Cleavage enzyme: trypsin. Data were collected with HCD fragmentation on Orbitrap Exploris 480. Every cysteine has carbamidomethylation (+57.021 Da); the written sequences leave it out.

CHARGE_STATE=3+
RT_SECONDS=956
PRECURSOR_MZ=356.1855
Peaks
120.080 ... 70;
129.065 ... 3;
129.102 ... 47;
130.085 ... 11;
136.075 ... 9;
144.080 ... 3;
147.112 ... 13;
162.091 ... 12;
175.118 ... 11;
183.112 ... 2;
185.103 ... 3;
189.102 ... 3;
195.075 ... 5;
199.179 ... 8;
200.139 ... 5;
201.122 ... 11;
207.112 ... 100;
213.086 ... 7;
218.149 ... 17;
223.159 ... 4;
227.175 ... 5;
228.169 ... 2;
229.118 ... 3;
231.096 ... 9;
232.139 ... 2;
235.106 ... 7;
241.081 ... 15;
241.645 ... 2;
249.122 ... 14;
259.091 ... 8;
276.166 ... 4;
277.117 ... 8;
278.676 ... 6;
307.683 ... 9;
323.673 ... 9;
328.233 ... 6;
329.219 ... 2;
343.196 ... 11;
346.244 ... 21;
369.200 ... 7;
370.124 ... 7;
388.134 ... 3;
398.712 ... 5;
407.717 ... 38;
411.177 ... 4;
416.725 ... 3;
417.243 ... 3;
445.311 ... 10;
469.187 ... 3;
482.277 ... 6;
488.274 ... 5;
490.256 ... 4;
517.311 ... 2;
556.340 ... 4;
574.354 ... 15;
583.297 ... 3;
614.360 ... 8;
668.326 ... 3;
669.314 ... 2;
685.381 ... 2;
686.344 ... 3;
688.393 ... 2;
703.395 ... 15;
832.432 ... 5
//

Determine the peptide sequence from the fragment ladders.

For the precursor at m/z 356.1855 in charge state 3+, the neutral mass is 1065.535 Da.

y series, C-terminal end first, starting from the mass of water plus a proton (19.018):
y1 147.112: +128.094 = K
y2 218.149: +71.037 = A
y3 346.244: +128.095 = K
y4 445.311: +99.067 = V
y5 574.354: +129.043 = E
y6 703.395: +129.041 = E
y7 832.432: +129.037 = E
MH+ minus the last y ion: 234.11 = a gap, perhaps A + Y, or F + S, or H + P

These steps get as far as [234.11]EEEVKAK, leaving the gaps open.

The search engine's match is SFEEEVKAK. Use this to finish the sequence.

- SF: calculated 234.100, observed 234.11
Whole peptide: calculated 1065.534 Da, measured 1065.535.

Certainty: 99%
Peak annotations: 207.112 (a2), 120.080 (immonium F), 129.102 (y1-H2O), 407.717 (y7-H2O^2), 346.244 (y3), 218.149 (y2), 241.081 (internal-EE-H2O), 574.354 (y5), 703.395 (y6), 249.122 (internal-FE-CO), 147.112 (y1), 130.085 (y1-NH3), 201.122 (y2-NH3), 343.196 (y6-H2O^2), 445.311 (y4), 231.096 (internal-EE-CO), 277.117 (internal-FE), 259.091 (internal-EE), 235.106 (b2), 370.124 (internal-EEE-H2O), 328.233 (y3-H2O), 278.676 (y5-H2O^2), 832.432 (y7), 200.139 (y2-H2O), 556.340 (y5-H2O), 223.159 (y4^2), 490.256 (y8^2), 229.118 (internal-EV), 416.725 (y7^2), 388.134 (internal-EEE), 228.169 (internal-VK), 329.219 (y3-NH3), 685.381 (y6-H2O)